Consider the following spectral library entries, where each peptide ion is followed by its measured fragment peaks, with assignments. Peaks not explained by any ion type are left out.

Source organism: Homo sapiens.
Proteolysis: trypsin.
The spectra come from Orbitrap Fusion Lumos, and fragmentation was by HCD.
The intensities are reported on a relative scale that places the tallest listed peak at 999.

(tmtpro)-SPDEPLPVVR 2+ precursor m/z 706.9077
169.13	87	internal PV-28
175.12	313	y1
197.13	66	internal PV
211.14	31	internal PL
257.16	95	y2-17
274.19	38	y2
296.20	62	internal PVV
305.21	102	intact tag
364.25	99	a1
392.25	540	b1
453.28	204	y4-17
470.31	117	y4
552.27	34	internal PDEPL
604.33	464	b3
680.44	737	y6
697.90	106	precursor-18^2
733.37	364	b4
791.48	137	y7-18
809.49	999	y7
830.42	51	b5
907.49	31	y8-17
915.51	98	a6
924.51	61	y8
943.50	367	b6
1004.54	52	y9-17
1021.57	757	y9
1139.62	83	b8
1238.68	96	b9
Assignment confidence: 0.99

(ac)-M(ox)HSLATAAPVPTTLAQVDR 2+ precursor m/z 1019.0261
110.07	124	imm H
175.12	141	y1
190.05	18	b1
225.10	58	internal HS
263.11	67	b2-64
290.15	56	y2
320.17	19	internal HSL-18
327.11	189	b2
338.18	26	internal HSL
350.15	134	b3-64
386.15	70	a3
396.13	125	b3-18
409.22	36	internal HSLA
414.14	328	b3
463.23	75	b4-64
484.28	20	internal PTTLA
492.26	21	y9-17^2
499.23	53	a4
509.22	223	b4-18
527.23	141	b4
534.27	113	b5-64
580.25	34	b5-18
588.31	34	y5
598.27	197	b5
635.31	27	b6-64
681.30	161	b6-18
699.31	42	b6
706.35	21	b7-64
752.34	135	b7-18
770.35	40	b7
777.39	50	b8-64
802.44	21	y7
841.39	73	b8
983.52	25	y9-17
987.03	40	precursor-64^2
1000.54	256	y9
1099.61	37	y10
1179.64	30	y11-17
1196.66	999	y11
1267.70	434	y12
1338.74	340	y13
1439.79	436	y14
1492.81	28	y15-18
1510.82	442	y15
1605.90	30	y16-18
1623.91	164	y16
1710.94	132	y17
Assignment confidence: 0.99

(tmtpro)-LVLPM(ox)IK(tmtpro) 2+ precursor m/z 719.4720
305.21	70	intact tag
372.75	12	y4-64^2
390.30	87	a1
404.75	14	y4^2
418.30	276	b1
451.32	147	y1
489.37	65	a2
517.37	426	b2
564.40	76	y2
602.46	44	a3
630.45	482	b3
647.44	27	y3-64
687.47	999	precursor-64^2
710.47	20	precursor-18^2
711.44	13	y3
744.49	544	y4-64
808.49	348	y4
810.54	31	b5-64
857.58	138	y5-64
874.54	21	b5
921.58	86	y5
923.62	38	b6-64
956.65	86	y6-64
987.62	19	b6
1020.64	51	y6
Assignment confidence: 0.99

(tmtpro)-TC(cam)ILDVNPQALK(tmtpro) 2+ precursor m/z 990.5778
305.21	245	intact tag
451.32	838	y1
564.40	348	y2
566.29	196	b2
635.44	278	y3
679.38	446	b3
792.46	263	b4
860.55	988	y5
907.49	999	b5
974.60	427	y6
1006.56	540	b6
1073.66	199	y7
1120.60	856	b7
1188.69	190	y8
1301.78	169	y9
1416.75	193	b10
Assignment confidence: 0.99

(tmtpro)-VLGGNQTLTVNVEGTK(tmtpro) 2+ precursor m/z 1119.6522
305.21	268	intact tag
376.29	419	a1
404.28	999	b1
451.32	498	y1
517.37	589	b2
552.37	165	y2
574.39	145	b3
609.39	805	y3
631.41	97	b4
720.42	93	y4-18
738.43	562	y4
745.45	209	b5
837.50	260	y5
845.52	82	a6
873.51	295	b6
933.53	72	y6-18
946.56	125	a7
951.54	847	y6
974.56	374	b7
1050.61	383	y7
1069.63	87	b8-18
1087.64	379	b8
1110.65	198	precursor-18^2
1111.14	308	precursor-17^2
1151.66	473	y8
1170.68	323	b9-18
1188.69	435	b9
1264.74	237	y9
1269.75	335	b10-18
1287.76	359	b10
1365.79	133	y10
1401.80	252	b11
1493.85	77	y11
1500.87	245	b12
1612.90	88	b13-17
1629.91	166	b13
1664.92	85	y13
1686.92	75	b14
1721.94	159	y14
1835.01	156	y15
Assignment confidence: 0.99